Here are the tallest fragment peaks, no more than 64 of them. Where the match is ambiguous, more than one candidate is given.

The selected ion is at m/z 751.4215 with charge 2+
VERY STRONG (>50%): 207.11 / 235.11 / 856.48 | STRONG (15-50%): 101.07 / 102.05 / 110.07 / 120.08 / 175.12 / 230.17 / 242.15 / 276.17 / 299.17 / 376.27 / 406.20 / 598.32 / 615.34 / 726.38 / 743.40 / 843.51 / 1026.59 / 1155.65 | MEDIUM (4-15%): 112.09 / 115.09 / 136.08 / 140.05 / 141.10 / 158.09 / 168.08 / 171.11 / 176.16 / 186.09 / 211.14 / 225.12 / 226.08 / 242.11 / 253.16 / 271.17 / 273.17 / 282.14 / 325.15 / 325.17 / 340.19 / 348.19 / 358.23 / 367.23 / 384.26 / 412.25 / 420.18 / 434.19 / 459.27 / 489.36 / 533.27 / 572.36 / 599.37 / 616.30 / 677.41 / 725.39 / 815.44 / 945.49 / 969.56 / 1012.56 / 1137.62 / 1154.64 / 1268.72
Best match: SFIQGIIQPLETR
Probability: 99%
PTMs: none; Elemental formula: C68H112N18O20; Theoretical neutral mass: 1500.8300 Da; Bonds covered: 9 of 12; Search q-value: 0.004; From protein: VWFA domain-containing protein (NEMVEDRAFT_v1g207953, A7S7E3); Location: 421-433; Organism: Nematostella vectensis; Measured neutral mass: 1500.828 Da; Order taken from the database: S1-F2, P9-E11
Ions assigned: 207.11 is a2 | 235.11 is b2 | 856.48 is y7 | 615.34 is y5 | 1026.59 is y9 | 120.08 is imm F | 175.12 is y1 | 276.17 is y2 | 299.17 is int IQG | 242.15 is int IQ | 743.40 is y6 | 726.38 is y6-NH3 | 101.07 is imm Q | 102.05 is imm E | 598.32 is y5-NH3 | 340.19 is int PLE | 1137.62 is y10-NH3 | 1154.64 is y10 | 348.19 is b3 | 186.09 is int QG | 158.09 is y1-NH3 | 211.14 is int PL | 533.27 is b5 | 725.39 is y6-H2O | 969.56 is y8 | 412.25 is int IQGI | 112.09 is imm R-NH3 | 171.11 is int GI

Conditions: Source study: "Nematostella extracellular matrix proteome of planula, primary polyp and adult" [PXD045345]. The sample material stems from Nematostella vectensis. Experimental condition: material: decellularized mesoglea (extracellular matrix). For digestion, trypsin was used. Instrument: Q Exactive.